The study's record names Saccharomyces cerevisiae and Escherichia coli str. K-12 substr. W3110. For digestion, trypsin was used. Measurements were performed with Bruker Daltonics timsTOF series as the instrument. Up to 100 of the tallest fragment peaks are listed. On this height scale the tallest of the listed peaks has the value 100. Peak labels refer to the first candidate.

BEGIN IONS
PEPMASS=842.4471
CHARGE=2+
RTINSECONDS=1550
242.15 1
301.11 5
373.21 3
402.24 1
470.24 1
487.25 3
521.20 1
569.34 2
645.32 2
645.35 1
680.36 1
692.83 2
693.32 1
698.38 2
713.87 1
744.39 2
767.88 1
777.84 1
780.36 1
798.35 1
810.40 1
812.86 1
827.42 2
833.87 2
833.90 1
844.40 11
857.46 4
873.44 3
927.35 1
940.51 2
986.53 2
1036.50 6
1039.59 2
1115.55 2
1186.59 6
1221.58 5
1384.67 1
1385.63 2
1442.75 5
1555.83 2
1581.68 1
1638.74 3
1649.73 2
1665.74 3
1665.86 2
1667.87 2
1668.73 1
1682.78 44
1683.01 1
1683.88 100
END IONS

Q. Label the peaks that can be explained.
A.
- y3, 373.21
- y4, 487.25
- y6, 645.32
- y7, 744.39
- y8, 857.46
- y9, 986.53
- y10, 1115.55
- y11, 1186.59
- y13, 1442.75
- y14, 1555.83
- b3, 242.15
- b6, 569.34
- b7, 698.38
- b8, 827.42
- b9, 940.51
- b10, 1039.59
- b7-H2O, 680.36
- b8-NH3, 810.40
- precursor, 1683.88

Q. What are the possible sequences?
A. GAIQKAEEIVASNPEK
Estimated probability: 99%

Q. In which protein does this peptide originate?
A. Cysteine synthase A (cysK, P0ABK6, Escherichia coli), residues 122 to 137.

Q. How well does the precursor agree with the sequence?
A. Theoretical m/z 842.4492; mass error -2.5 ppm.